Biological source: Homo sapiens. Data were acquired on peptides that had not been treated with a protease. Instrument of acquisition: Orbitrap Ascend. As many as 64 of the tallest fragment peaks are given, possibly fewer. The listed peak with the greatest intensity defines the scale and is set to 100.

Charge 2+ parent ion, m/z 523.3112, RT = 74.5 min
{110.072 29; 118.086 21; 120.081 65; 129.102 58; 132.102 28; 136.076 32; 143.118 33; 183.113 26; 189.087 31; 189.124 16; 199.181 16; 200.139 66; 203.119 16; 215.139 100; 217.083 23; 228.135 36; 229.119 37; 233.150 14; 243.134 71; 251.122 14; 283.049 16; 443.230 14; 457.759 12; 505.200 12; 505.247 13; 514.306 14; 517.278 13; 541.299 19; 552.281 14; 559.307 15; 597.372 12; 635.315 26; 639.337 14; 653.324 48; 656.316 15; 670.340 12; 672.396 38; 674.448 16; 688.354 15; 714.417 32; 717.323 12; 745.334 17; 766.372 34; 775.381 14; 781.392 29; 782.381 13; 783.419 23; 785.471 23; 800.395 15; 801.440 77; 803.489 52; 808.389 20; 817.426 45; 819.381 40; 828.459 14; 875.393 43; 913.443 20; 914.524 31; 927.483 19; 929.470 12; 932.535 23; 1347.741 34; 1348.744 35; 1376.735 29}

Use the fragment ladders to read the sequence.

Precursor at m/z 523.3112 and 2+, hence neutral mass 1044.608 Da.

y series, read from the C-terminus, starting from water plus a proton (19.018):
y1 132.102: +113.084 = L/I
y ion 674.448: +542.346 = a gap, not read here
y ion 803.489: +129.041 = E
y ion 932.535: +129.046 = E
From the end of the y ladder to the whole peptide (MH+): 113.08 = L/I

b-ion ladder, read starting at the N-terminus, from a single proton (1.007):
b2 243.134: +242.127 = a gap consistent with E + L/I, or K + N
b ion 688.354: +445.220 = a gap, not read here
b ion 801.440: +113.086 = L/I
b ion 914.524: +113.084 = L/I
MH+ less water exceeds the last b ion by 113.08, corresponding to L/I

Joining the ladders at b 688.354 and y 674.448: 316.18 = a gap, not read here

What the steps support is LEE(316.18 Da)LLL; they leave the rest open. Read L as L or I.

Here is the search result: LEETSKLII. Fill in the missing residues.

316.18 = TSK (calculated 316.175)
The whole peptide comes to 1044.607 Da, against 1044.608 measured.

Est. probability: 98%
Assignments:
- y1+, 132.102
- a2+, 215.139
- b2+, 243.134
- b8++, 457.759
- p-H2O++, 514.306
- b6-H2O+, 670.340
- y6+, 674.448
- b6+, 688.354
- b7-H2O+, 783.419
- y7-H2O+, 785.471
- b7+, 801.440
- y7+, 803.489
- b8+, 914.524
- y8+, 932.535